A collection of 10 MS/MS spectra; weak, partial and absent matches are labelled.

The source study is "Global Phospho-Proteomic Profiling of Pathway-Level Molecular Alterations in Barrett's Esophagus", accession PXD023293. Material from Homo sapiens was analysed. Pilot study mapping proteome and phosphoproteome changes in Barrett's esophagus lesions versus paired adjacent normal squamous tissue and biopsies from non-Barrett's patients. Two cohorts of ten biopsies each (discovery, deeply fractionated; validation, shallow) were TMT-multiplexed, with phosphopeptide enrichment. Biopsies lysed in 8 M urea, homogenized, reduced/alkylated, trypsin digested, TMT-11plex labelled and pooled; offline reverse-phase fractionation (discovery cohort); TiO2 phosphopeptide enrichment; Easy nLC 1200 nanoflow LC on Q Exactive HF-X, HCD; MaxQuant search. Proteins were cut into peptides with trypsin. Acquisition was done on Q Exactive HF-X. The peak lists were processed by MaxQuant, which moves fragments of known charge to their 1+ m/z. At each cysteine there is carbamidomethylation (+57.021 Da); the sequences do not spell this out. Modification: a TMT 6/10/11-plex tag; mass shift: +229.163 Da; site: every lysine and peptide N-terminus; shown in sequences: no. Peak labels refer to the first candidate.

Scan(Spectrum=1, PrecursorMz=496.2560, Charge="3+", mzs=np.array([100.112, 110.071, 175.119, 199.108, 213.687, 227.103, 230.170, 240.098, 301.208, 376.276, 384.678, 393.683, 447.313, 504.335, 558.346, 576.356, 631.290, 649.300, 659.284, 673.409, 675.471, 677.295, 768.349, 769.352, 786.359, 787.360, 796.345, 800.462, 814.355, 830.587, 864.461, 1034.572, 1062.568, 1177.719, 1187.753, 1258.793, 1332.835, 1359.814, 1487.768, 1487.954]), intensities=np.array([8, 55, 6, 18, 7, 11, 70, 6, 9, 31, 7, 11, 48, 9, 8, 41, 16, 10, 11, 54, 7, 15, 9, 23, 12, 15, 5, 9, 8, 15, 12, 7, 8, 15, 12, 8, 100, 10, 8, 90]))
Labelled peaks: -
What it could be: unassigned

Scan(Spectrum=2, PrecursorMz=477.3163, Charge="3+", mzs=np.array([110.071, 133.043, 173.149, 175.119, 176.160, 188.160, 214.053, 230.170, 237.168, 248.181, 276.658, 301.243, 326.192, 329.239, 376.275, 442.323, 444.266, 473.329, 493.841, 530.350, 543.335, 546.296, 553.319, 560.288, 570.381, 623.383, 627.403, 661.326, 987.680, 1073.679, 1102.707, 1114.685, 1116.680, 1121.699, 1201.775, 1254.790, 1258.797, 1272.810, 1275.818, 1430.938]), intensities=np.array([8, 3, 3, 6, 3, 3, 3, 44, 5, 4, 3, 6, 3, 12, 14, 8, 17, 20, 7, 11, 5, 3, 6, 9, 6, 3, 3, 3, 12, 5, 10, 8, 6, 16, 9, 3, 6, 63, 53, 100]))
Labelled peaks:
- cleaved tag, 230.170
- y2++, 237.168
- a1, 301.243
- b1, 329.239
- y1, 376.275
- b2, 444.266
- y2, 473.329
- y5++, 493.841
- y3, 530.350
- b3, 543.335
What it could be:
- VDVKGPK (very likely)

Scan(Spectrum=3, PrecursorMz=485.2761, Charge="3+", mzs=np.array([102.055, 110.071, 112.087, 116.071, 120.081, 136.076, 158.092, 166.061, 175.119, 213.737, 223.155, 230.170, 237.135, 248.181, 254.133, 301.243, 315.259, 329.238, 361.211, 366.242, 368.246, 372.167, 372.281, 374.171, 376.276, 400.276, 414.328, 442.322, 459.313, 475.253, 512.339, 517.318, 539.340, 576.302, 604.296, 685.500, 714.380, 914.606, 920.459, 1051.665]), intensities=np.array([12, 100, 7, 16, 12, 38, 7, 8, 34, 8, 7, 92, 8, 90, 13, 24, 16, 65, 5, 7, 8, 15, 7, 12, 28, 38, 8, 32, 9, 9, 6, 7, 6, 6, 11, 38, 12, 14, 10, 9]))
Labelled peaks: -
What it could be: no reliable match

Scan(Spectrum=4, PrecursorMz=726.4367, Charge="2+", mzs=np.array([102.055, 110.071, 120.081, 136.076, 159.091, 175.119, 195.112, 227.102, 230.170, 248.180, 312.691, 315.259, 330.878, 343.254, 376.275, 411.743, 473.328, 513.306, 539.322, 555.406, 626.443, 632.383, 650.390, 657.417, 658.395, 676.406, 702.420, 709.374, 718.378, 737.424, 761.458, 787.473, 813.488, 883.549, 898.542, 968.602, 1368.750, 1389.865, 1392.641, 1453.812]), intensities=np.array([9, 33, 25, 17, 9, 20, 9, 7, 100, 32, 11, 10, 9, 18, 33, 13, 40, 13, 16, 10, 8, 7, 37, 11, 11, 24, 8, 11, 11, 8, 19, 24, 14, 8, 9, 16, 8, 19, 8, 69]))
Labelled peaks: -
What it could be: no reliable match

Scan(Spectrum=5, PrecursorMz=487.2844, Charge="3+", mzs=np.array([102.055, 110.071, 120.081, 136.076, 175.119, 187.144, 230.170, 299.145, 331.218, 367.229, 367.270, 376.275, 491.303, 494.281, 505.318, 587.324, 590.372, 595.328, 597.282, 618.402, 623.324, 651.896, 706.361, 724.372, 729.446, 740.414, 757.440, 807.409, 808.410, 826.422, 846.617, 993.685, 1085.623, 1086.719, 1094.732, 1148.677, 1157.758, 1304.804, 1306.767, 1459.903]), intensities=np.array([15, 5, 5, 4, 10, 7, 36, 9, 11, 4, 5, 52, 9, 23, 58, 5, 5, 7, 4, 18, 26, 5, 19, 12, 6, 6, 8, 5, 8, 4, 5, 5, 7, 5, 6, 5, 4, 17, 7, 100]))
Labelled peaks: -
What it could be: none found

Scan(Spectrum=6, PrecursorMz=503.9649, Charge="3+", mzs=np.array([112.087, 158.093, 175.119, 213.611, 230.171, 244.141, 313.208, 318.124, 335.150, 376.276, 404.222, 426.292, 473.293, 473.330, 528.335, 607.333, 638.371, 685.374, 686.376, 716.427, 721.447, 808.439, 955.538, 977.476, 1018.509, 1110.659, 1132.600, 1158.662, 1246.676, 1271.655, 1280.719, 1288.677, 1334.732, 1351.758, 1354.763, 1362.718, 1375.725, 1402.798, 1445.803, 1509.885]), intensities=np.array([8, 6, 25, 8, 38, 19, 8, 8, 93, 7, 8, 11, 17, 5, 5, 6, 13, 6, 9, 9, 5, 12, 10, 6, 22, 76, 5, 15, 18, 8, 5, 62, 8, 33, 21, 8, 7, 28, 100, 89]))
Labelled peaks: -
What it could be: no reliable match

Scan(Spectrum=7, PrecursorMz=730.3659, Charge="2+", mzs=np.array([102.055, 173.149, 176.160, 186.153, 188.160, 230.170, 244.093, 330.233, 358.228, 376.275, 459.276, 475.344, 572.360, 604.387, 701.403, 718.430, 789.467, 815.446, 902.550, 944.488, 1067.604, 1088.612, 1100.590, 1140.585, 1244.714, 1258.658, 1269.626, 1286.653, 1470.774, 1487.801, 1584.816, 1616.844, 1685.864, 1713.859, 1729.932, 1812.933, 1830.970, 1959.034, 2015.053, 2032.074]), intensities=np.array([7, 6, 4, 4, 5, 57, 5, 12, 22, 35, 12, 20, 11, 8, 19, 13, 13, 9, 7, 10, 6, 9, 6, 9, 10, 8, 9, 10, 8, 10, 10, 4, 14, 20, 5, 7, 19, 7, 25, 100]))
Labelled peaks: -
What it could be: unidentified

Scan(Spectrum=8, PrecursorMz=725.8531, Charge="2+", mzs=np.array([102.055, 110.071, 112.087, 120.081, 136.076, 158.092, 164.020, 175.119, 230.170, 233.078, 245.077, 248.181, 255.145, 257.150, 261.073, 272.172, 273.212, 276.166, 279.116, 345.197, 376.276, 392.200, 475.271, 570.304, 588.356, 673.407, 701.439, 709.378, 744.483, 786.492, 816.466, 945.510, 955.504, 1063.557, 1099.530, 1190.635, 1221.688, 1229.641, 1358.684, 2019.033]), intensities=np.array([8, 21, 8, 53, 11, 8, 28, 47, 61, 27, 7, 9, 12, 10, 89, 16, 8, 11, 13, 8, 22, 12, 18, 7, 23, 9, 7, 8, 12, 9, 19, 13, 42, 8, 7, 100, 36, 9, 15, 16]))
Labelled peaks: -
What it could be: no confident match

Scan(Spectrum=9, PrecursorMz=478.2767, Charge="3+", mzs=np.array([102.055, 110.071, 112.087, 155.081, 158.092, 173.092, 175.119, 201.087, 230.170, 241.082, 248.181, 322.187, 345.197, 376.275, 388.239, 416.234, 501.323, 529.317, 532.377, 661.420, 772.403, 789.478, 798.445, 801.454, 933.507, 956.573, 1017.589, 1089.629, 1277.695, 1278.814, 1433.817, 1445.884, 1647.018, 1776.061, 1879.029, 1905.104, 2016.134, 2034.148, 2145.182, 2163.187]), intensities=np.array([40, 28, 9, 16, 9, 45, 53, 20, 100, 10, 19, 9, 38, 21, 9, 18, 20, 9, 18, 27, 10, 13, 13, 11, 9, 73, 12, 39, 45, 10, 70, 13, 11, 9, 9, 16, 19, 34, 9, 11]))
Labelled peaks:
- immonium E, 102.055
- immonium R-NH3, 112.087
- cleaved tag, 230.170
- b1, 345.197
- y1, 376.275
- y2, 532.377
- y3, 661.420
- b5, 772.403
- y4, 789.478
What it could be:
- DEAVQERK (likely)
- DAEVQERK (long shot)
Two adjacent residues could be the other way round.

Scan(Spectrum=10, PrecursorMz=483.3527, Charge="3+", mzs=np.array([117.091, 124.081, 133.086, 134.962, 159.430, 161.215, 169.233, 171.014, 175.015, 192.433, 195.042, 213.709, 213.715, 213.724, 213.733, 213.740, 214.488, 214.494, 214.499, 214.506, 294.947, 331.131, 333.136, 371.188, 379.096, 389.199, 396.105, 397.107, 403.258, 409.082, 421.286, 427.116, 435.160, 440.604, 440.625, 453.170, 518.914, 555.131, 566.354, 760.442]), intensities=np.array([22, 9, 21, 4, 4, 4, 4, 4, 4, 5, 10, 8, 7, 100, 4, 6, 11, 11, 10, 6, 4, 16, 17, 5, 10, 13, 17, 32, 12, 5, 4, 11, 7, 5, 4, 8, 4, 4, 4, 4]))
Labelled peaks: -
What it could be: unidentified